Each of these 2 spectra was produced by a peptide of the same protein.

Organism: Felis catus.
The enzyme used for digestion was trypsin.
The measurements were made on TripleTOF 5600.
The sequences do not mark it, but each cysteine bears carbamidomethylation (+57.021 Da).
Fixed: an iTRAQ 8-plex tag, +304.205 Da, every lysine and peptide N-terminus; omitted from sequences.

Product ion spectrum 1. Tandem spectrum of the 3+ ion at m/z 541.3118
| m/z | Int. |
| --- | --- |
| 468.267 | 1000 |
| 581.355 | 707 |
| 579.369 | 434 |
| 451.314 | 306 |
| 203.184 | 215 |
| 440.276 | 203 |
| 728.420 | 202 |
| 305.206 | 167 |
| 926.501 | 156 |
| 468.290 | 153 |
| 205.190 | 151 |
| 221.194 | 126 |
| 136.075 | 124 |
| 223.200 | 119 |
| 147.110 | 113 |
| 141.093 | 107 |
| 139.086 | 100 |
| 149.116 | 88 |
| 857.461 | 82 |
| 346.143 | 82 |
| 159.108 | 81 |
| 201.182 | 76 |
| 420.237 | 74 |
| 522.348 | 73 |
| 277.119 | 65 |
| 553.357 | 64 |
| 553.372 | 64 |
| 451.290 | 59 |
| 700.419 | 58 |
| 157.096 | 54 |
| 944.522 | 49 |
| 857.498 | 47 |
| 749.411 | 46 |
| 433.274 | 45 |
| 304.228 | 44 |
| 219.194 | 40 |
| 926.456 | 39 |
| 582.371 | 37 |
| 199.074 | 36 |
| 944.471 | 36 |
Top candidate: YIFESVGAK
Confidence: 99%
Fragment ions:
- y1, 451.314
- y2, 522.348
- y3, 579.369
- b1, 468.267
- b2, 581.355
- b3, 728.420
- b4, 857.461
- a1, 440.276
- a2, 553.357
- a3, 700.419
- internal-VG, 157.096
- immonium Y, 136.075

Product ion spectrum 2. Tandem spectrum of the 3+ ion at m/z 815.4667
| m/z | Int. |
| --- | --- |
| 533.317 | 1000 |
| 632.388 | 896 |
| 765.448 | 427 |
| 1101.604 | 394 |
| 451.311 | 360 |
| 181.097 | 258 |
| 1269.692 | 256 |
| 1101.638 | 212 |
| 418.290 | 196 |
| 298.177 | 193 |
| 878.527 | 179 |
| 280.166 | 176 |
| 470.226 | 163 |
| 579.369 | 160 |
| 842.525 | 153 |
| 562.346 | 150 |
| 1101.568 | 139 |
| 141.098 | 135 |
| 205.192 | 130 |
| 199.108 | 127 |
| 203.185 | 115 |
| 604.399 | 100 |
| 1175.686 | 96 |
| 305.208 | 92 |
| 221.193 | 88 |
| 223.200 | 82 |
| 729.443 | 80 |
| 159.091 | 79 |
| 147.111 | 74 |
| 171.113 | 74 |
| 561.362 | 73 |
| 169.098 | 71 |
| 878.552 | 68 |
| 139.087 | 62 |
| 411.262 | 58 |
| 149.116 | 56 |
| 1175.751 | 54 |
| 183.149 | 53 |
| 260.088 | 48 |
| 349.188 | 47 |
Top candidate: LDVPISGDPAPTVIWQK
Confidence: 99%
Fragment ions:
- y1, 451.311
- y2, 579.369
- y3, 765.448
- y4, 878.552
- y7, 1175.686
- b1, 418.290
- b2, 533.317
- b3, 632.388
- b4, 729.443
- b5, 842.525
- b8, 1101.604
- b10, 1269.692
- y2-H2O, 561.362
- y2-NH3, 562.346
- a3, 604.399
- internal-PT-CO, 171.113
- internal-PT-H2O, 181.097
- internal-PT, 199.108
- immonium W, 159.091
- whole tag, 305.208

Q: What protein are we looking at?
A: Myosin binding protein C3 (MYBPC3, A0ABI7YZK1).

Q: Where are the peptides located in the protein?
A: YIFESVGAK (408-416), LDVPISGDPAPTVIWQK (667-683).

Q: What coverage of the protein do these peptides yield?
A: 26 of 1273 residues; coverage 2%.